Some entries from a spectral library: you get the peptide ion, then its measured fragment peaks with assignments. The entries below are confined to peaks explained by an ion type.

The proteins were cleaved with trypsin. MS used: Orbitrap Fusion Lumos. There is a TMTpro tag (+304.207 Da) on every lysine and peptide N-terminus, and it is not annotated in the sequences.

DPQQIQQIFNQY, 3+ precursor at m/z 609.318
120.081 13 Imm-F
136.075 27 Imm-Y
182.081 12 y1
292.129 10 y2-H2O
370.208 12 internal QQI
420.241 100 b1
517.294 9 b2
617.357 6 a3
645.352 45 b3
756.383 3 b4-NH3
869.473 5 b5-NH3
886.494 28 b5
1014.559 4 b6
1142.617 2 b7
How sure: confident, 99%

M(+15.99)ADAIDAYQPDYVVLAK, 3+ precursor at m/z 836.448
136.075 37 Imm-Y
213.086 24 internal PD
292.128 19 internal YQ
376.151 53 internal PDY
451.319 79 y1
475.219 20 internal PDYV
522.357 100 y2
635.440 88 y3
638.311 19 b3
709.350 65 b4
734.507 72 y4
822.431 13 b5
937.458 31 b6
1008.498 69 b7
1171.567 25 b8
1208.722 21 y8
1299.618 51 b9
How sure: confident, 99%

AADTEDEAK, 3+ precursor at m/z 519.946
305.214 31 intact tag
346.123 5 internal DTE
376.252 25 b1
447.289 30 b2
451.320 100 y1
522.357 65 y2
562.315 71 b3
633.390 7 y3-H2O
645.352 24 b4-H2O
651.400 13 y3
663.363 39 b4
764.411 6 a5
766.425 12 y4
774.392 3 b5-H2O
792.406 19 b5
907.432 25 b6
How sure: confident, 99%